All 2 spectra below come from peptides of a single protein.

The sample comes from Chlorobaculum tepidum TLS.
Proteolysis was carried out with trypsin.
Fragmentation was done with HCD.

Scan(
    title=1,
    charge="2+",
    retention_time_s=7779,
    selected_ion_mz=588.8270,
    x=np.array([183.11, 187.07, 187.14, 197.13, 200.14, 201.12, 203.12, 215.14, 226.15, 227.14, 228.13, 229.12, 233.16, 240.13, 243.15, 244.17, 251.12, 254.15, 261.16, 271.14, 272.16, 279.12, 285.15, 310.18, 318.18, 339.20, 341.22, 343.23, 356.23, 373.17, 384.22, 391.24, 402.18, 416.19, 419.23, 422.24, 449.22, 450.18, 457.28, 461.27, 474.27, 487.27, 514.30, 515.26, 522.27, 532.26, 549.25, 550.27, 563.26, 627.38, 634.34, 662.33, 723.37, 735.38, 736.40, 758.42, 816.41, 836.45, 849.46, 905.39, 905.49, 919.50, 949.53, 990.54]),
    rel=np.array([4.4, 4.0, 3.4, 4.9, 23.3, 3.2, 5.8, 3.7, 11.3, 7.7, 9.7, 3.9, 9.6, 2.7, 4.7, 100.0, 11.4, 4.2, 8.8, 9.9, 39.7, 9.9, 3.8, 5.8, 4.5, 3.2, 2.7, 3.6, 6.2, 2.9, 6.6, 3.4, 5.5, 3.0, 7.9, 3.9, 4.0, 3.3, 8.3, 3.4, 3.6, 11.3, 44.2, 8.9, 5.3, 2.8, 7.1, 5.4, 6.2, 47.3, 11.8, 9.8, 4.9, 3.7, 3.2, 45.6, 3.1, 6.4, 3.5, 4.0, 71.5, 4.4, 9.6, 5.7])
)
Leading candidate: TGIFMIGGGVPK (very high)
Peaks accounted for: {"197.13": "VP internal", "226.15": "y2-H2O", "227.14": "y2-NH3", "228.13": "IGG internal", "233.16": "IF-CO internal", "244.17": "y2", "251.12": "FM-CO internal", "254.15": "b3-H2O", "261.16": "IF internal", "271.14": "GGGV internal", "272.16": "b3", "279.12": "FM internal", "285.15": "IGGG internal", "318.18": "GIF internal", "343.23": "y3", "391.24": "a4", "419.23": "b4", "449.22": "GIFM internal", "457.28": "y5", "514.30": "y6", "522.27": "a5", "532.26": "b5-H2O", "550.27": "b5", "627.38": "y7", "758.42": "y8", "816.41": "b9-H2O", "905.49": "y9"}

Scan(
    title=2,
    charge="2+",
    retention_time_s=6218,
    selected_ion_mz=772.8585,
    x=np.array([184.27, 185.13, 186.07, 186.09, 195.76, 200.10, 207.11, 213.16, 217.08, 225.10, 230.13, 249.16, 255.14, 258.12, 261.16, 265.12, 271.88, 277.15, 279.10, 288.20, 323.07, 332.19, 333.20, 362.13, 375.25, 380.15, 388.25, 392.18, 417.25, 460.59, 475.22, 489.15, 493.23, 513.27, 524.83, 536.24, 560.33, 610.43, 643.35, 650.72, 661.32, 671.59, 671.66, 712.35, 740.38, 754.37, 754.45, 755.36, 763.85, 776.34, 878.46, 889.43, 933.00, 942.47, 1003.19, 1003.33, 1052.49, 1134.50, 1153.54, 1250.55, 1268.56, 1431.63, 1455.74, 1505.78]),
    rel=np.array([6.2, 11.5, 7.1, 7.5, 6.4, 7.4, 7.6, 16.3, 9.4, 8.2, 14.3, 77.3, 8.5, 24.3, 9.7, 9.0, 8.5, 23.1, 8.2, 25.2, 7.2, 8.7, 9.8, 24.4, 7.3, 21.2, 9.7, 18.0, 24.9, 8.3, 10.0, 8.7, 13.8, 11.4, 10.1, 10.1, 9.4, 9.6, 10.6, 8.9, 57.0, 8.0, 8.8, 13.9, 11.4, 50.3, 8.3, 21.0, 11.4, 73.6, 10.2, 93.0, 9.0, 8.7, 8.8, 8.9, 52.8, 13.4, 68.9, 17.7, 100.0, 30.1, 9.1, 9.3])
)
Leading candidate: IYDTYIDEDELR (very high)
Peaks accounted for: {"217.08": "DT internal", "249.16": "a2", "265.12": "TY internal", "277.15": "b2", "279.10": "YD internal", "288.20": "y2", "362.13": "YDT-H2O internal", "380.15": "YDT internal", "392.18": "b3", "417.25": "y3", "475.22": "b4-H2O", "489.15": "DEDE internal", "493.23": "b4", "661.32": "y5", "763.85": "prec-H2O++", "776.34": "y6", "889.43": "y7", "1052.49": "y8", "1153.54": "y9", "1250.55": "y10-H2O", "1268.56": "y10", "1431.63": "y11"}

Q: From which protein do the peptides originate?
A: Deoxyhypusine synthase-like protein (CT0011, Q8KGF7).

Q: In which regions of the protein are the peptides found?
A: IYDTYIDEDELR (130-141), TGIFMIGGGVPK (240-251).

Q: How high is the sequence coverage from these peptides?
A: Together they cover 24 out of 350 residues (7%).